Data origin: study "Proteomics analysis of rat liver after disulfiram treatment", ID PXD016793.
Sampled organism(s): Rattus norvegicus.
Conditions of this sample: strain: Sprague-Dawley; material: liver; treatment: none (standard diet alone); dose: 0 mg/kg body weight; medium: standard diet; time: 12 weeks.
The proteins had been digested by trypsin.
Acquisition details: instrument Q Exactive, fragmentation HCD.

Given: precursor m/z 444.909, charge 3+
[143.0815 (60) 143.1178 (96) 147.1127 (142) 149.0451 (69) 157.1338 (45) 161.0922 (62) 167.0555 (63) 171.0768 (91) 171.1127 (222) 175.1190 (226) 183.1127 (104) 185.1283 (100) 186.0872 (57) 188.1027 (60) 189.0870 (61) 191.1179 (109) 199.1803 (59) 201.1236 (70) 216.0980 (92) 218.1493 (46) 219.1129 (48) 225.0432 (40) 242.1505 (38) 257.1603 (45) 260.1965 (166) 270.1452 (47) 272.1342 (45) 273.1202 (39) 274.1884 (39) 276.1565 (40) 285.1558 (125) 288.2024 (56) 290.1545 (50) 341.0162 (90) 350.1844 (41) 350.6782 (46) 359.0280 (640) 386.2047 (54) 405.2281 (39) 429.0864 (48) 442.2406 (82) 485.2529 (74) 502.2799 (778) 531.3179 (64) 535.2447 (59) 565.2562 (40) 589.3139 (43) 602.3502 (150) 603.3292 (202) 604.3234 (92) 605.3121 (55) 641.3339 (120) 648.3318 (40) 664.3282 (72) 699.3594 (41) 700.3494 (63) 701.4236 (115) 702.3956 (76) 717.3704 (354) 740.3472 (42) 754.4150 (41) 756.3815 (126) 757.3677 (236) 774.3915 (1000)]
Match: RN(deam)GLHLSEHIR
Confidence: 0.50
Measured neutral mass: 1331.705 Da
Labelled peaks: y1 175.1190, y2 288.2024, y5 641.3339, y6 754.4150, b2 272.1342, b4 442.2406, b5^2+ 290.1545